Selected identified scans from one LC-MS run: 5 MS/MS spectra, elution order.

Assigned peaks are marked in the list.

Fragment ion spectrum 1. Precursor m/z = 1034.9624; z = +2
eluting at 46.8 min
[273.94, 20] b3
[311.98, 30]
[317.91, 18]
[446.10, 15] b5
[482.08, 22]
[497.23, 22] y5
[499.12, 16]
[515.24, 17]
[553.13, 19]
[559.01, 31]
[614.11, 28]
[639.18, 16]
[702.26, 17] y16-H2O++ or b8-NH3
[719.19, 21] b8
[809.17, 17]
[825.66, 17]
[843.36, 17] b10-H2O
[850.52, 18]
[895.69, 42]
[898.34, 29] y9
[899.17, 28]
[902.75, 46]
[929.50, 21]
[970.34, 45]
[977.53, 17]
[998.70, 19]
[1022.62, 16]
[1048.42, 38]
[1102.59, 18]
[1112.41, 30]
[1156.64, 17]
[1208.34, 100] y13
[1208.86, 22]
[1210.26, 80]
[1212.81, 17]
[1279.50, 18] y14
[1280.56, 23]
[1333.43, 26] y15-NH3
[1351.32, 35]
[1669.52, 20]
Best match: ADSATDSAAAPAAAGQTDHQAAA (very likely)

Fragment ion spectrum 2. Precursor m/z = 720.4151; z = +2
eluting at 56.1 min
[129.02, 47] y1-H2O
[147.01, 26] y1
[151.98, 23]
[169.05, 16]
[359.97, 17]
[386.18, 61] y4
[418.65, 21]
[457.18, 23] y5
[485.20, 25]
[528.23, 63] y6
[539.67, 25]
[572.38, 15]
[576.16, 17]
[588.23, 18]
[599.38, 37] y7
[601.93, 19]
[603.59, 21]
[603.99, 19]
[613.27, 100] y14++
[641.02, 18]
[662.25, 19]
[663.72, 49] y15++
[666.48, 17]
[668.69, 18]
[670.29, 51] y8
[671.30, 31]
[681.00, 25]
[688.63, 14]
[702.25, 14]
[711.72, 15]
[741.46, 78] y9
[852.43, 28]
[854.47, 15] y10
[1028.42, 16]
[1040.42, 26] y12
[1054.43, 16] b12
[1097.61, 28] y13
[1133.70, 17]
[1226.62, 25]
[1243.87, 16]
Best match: ITKGDALAAAAAPAAK (near certain)

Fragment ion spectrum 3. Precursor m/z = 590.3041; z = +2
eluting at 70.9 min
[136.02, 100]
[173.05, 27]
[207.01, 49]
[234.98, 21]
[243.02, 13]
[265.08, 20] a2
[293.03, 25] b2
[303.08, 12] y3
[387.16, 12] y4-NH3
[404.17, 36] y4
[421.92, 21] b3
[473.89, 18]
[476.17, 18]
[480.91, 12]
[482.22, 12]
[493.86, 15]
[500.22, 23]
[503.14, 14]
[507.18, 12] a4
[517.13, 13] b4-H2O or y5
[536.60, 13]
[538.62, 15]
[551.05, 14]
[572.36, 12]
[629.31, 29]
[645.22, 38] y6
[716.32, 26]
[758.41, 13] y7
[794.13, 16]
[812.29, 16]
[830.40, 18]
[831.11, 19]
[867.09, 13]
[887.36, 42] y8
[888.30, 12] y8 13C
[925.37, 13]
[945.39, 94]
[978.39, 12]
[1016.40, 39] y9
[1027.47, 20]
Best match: YEELQITAGR (near certain)

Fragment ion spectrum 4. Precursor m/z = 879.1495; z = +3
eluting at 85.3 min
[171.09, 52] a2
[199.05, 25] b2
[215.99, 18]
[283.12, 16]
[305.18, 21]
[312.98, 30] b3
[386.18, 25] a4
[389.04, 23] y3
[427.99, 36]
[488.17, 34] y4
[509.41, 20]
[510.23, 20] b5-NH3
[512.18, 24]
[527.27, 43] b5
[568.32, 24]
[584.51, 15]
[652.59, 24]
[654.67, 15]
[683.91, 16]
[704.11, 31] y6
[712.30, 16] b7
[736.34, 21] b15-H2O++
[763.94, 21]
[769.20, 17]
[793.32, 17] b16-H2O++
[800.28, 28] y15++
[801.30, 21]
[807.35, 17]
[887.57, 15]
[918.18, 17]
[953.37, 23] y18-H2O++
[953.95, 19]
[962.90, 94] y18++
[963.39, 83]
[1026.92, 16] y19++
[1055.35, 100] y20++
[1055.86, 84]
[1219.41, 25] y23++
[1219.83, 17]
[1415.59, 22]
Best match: VVNTLGQPIDGKGPINAKETDVIEK (very likely)

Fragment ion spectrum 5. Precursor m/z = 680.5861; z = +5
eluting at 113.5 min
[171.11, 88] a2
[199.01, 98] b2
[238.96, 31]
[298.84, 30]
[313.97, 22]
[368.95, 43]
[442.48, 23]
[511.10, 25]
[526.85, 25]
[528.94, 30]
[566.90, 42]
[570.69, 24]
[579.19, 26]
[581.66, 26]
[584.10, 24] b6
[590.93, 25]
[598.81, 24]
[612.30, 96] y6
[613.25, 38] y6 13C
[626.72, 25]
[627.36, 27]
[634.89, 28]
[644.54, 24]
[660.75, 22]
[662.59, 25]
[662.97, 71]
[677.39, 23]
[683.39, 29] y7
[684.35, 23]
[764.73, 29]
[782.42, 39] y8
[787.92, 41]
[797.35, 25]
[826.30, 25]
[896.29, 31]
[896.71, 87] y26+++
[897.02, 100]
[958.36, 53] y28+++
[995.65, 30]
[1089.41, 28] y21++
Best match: VVNTLGQPIDGKGPINAKETDVIEKVAPGVIAR (very likely)

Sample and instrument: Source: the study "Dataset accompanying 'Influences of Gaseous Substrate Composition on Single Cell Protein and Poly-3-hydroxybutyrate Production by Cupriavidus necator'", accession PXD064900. Sample organism: Cupriavidus necator H16. The protease here was trypsin. Mass spectrometer used: Orbitrap Fusion Lumos. Fragment m/z values are accurate only to about 0.5.